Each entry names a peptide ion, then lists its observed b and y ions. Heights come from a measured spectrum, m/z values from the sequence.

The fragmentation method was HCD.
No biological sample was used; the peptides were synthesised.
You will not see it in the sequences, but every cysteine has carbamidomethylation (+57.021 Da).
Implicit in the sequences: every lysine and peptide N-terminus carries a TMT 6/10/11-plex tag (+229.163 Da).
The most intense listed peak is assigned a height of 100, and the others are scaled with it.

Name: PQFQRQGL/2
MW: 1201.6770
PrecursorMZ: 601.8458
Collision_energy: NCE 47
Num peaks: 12
132.102 19 y1+
189.123 10 y2+
317.182 5 y3+
327.223 4 b1+
443.758 7 b5++
455.282 100 b2+
473.283 12 y4+
601.342 10 y5+
602.350 47 b3+
730.409 25 b4+
748.410 18 y6+
876.469 7 y7+

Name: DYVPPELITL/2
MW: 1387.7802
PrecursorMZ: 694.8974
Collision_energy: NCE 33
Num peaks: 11
132.102 2 y1+
233.150 25 y2+
345.197 2 b1+
346.234 2 y3+
508.260 11 b2+
607.329 100 b3+
704.382 5 b4+
782.466 6 y7+
930.477 59 b6+
1043.561 33 b7+
1156.645 6 b8+

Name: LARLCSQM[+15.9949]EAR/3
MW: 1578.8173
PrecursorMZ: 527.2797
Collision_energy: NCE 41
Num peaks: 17
175.119 71 y1+
246.156 100 y2+
285.700 16 b3++
342.242 3 b4++
343.254 18 b1+
375.199 13 y3+
414.291 14 b2+
422.257 5 b5++
465.773 11 b6++
529.803 48 b7++
603.320 4 b8++
667.842 3 b9++
683.477 2 b4+
737.325 2 y6+
930.539 1 b6+
1058.598 4 b7+
1205.633 2 b8+

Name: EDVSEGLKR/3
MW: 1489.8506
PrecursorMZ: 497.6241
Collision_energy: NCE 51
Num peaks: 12
175.119 46 y1+
351.745 6 y4++
359.213 20 b1+
474.240 100 b2+
509.316 2 y7++
573.308 17 b3+
660.340 12 b4+
702.482 2 y4+
789.383 6 b5+
846.404 8 b6+
918.557 2 y6+
959.488 2 b7+

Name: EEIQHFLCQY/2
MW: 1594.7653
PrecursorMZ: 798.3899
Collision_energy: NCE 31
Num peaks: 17
182.081 1 y1+
310.140 9 y2+
359.213 3 b1+
433.732 95 b5++
470.170 17 y3+
488.255 14 b2+
507.266 74 b6++
563.808 46 b7++
583.254 3 y4+
601.339 22 b3+
643.824 35 b8++
707.853 21 b9++
729.398 100 b4+
866.457 54 b5+
1013.525 36 b6+
1126.609 21 b7+
1286.640 3 b8+

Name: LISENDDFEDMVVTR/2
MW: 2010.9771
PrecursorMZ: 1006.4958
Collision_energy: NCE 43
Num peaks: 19
175.119 32 y1+
276.167 8 y2+
343.254 100 b1+
375.235 7 y3+
456.338 29 b2+
474.303 5 y4+
543.370 13 b3+
605.344 54 y5+
672.413 11 b4+
720.371 10 y6+
786.456 5 b5+
849.413 2 y7+
901.483 8 b6+
996.482 17 y8+
1016.510 21 b7+
1111.509 9 y9+
1340.579 3 y11+
1407.648 7 b10+
1556.653 2 y13+

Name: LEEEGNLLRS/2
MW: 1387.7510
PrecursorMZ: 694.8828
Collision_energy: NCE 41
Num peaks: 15
262.151 8 y2+
343.254 19 b1+
472.297 27 b2+
488.319 6 y4+
601.339 37 b3+
602.362 6 y5+
659.383 31 y6+
730.382 30 b4+
787.404 49 b5+
788.426 23 y7+
901.446 100 b6+
917.469 18 y8+
1014.531 24 b7+
1046.511 18 y9+
1127.615 11 b8+

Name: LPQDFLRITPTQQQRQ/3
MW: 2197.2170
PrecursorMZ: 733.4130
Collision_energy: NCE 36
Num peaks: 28
147.076 14 y1+
303.178 5 y2+
343.254 98 b1+
431.236 3 y3+
443.230 7 y7++
493.754 2 y8++
550.327 26 b7++
559.295 4 y4+
568.366 7 b3+
606.869 7 b8++
628.347 4 y10++
657.393 19 b9++
683.393 73 b4+
687.353 4 y5+
756.443 14 b11++
758.423 91 y12++
788.401 5 y6+
815.937 4 y13++
820.472 17 b12++
830.461 17 b5+
879.966 5 y14++
884.501 15 b13++
885.454 39 y7+
928.492 100 y15++
943.545 7 b6+
948.531 7 b14++
986.501 15 y8+
1099.585 15 y9+

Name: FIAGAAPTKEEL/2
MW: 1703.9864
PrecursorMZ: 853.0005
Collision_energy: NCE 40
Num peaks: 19
377.239 100 b1+
490.323 41 b2+
561.360 24 b3+
618.381 37 b4+
658.411 3 b9++
689.418 42 b5+
722.932 2 b10++
747.445 10 y4+
760.456 26 b6+
787.453 4 b11++
848.493 4 y5+
857.508 2 b7+
945.545 35 y6+
958.556 2 b8+
1016.583 9 y7+
1087.620 2 y8+
1144.641 4 y9+
1215.678 9 y10+
1328.762 2 y11+

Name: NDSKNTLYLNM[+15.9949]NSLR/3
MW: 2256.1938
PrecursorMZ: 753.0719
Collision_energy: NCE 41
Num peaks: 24
175.119 96 y1+
288.203 17 y2+
344.213 29 b1+
375.235 15 y3+
452.269 13 b4++
459.240 92 b2+
489.278 27 y4+
509.290 39 b5++
559.814 72 b6++
616.356 100 b7++
636.313 2 y5+
697.888 87 b8++
750.356 2 y6+
754.430 28 b9++
811.451 32 b10++
863.440 5 y7+
985.506 3 b13++
1017.573 4 b5+
1026.504 3 y8+
1118.621 3 b6+
1231.705 4 b7+
1240.635 4 y10+
1394.768 3 b8+
1882.973 4 b12+

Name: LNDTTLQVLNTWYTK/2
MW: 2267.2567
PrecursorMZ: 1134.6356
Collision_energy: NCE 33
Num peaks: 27
343.254 33 b1+
376.276 52 y1+
457.297 18 b2+
477.323 56 y2+
572.324 100 b3+
640.387 53 y3+
673.372 23 b4+
774.419 34 b5+
826.466 30 y4+
887.504 34 b6+
927.514 24 y5+
1015.562 54 b7+
1041.557 27 y6+
1114.631 40 b8+
1154.641 32 y7+
1227.715 22 b9+
1253.709 16 y8+
1341.758 11 b10+
1381.768 13 y9+
1442.805 7 b11+
1494.852 6 y10+
1595.899 3 y11+
1628.885 2 b12+
1696.947 9 y12+
1791.948 2 b13+
1811.974 1 y13+
1926.017 2 y14+